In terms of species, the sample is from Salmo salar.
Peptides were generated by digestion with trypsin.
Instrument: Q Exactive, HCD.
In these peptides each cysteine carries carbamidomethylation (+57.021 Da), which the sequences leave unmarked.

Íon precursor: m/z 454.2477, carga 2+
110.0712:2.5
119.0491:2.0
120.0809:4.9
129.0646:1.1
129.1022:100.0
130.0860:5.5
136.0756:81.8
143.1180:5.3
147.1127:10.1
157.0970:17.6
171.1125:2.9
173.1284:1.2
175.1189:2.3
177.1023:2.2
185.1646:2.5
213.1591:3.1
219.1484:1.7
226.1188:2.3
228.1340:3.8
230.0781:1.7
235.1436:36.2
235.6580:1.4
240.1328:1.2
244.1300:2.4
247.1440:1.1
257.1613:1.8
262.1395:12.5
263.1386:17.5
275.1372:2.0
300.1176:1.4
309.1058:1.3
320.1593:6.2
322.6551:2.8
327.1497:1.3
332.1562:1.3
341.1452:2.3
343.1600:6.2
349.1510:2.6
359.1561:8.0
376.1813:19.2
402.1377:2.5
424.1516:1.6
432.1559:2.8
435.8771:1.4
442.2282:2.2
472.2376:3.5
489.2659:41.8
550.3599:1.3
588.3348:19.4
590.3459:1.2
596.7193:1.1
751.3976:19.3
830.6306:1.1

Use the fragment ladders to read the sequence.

The precursor sits at m/z 454.2477 with charge 2+, so the neutral mass is 906.481 Da.

Here is the y series, read from the C-terminus and starting from water plus a proton (19.018):
y1 147.1127: +128.0949 = K
y2 262.1395: +115.0268 = D
y3 376.1813: +114.0418 = N
y4 489.2659: +113.0846 = L/I
y5 588.3348: +99.0689 = V
y6 751.3976: +163.0628 = Y
Remaining mass between the last y ion and MH+: 156.09 = maybe R, or G + V; order not shown

Beginning at a proton (1.007), read the b ions from the N-terminus:
b? 157.0970: +156.0897 = maybe R, or G + V; order not shown
b? 320.1593: +163.0623 = Y

Sequence with mass gaps: <gap 156.0897>YVLNDK. L = Leu or Ile.

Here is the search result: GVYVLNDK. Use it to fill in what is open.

156.0897: GV, 156.090 by calculation
Calculated mass 906.481 Da; observed 906.481 Da.

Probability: 99%
Peaks accounted for: 129.1022 a2, 136.0756 Y immonium, 489.2659 y4, 235.1436 int(VY-CO), 588.3348 y5, 751.3976 y6, 376.1813 y3, 157.0970 b2, 263.1386 int(VY), 262.1395 y2, 147.1127 y1, 359.1561 y3-NH3, 320.1593 b3, 343.1600 int(LND), 130.0860 y1-NH3, 228.1340 int(LN), 472.2376 y4-NH3, 213.1591 int(VL), 185.1646 int(VL-CO), 244.1300 y2-H2O, 442.2282 int(VLND), 230.0781 int(ND)